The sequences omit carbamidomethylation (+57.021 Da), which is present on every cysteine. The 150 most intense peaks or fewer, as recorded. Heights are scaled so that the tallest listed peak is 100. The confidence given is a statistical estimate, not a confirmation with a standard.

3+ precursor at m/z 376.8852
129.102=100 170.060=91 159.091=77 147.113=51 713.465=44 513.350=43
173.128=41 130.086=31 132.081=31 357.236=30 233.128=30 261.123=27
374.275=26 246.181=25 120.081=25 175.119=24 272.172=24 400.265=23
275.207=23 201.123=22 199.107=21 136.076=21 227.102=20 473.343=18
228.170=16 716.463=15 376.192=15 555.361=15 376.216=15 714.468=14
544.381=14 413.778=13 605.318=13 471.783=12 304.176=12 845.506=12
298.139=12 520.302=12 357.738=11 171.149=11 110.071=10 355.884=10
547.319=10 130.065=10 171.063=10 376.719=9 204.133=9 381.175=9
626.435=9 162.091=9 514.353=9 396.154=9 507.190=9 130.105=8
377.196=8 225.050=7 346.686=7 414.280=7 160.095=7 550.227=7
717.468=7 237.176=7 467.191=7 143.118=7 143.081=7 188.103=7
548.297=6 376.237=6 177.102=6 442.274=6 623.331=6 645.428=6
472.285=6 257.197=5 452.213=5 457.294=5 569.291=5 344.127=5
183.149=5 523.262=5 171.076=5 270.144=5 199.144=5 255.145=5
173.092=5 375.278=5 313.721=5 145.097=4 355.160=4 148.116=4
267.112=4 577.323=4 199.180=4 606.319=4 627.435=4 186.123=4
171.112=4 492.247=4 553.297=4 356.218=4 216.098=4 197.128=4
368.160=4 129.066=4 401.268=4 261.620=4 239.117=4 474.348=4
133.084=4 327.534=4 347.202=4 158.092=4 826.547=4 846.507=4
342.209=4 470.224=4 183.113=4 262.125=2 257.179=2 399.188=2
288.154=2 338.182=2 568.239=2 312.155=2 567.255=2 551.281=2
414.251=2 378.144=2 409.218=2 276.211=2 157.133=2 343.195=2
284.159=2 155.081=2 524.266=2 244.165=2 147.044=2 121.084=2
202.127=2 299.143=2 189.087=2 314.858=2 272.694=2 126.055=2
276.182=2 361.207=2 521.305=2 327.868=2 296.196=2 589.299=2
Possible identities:
1. WPEATAVVKK - 0.99
Modified residues: none | Theoretical neutral mass: 1127.6339 Da | Precursor error: -0.1 ppm | Share of listed intensity explained: 30% | Cleavages seen: 9 of 9 | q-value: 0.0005 | Neutral mass: 1127.634 Da
Labelled peaks: 129.102 is y1-H2O, 130.086 is y1-NH3, 130.105 is y1-H2O M+1, 147.113 is y1, 148.116 is y1 M+1, 159.091 is W immonium, 160.095 is W immonium M+1, 237.176 is y4^2, 257.197 is y2-H2O, 272.694 is y5^2, 275.207 is y2, 276.211 is y2 M+1, 298.139 is internal PEA, 299.143 is internal PEA M+1, 314.858 is y9^3, 343.195 is internal ATAV, 374.275 is y3, 375.278 is y3 M+1, 399.188 is internal PEAT, 414.251 is y8-H2O^2, 470.224 is internal PEATA, 471.783 is y9^2, 472.285 is y9^2 M+1, 473.343 is y4, 474.348 is y4 M+1, 544.381 is y5, 567.255 is b5-H2O, 569.291 is internal PEATAV, 645.428 is y6, 716.463 is y7, 717.468 is y7 M+1, 845.506 is y8, 846.507 is y8 M+1

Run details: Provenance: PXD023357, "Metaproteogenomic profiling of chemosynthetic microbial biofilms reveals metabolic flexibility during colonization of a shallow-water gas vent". Sample details: organism: microbial mat metagenome (Epsilon- and Gammaproteobacteria); material: filamentous microbial biofilm; setting: shallow-water marine gas vent, about 3 m depth; extract: total protein, Laemmli buffer and urea, in-gel trypsin digest; method: label-free nanoLC-MS/MS, C18, Q Exactive HF, data-dependent acquisition. The enzyme used for digestion was trypsin.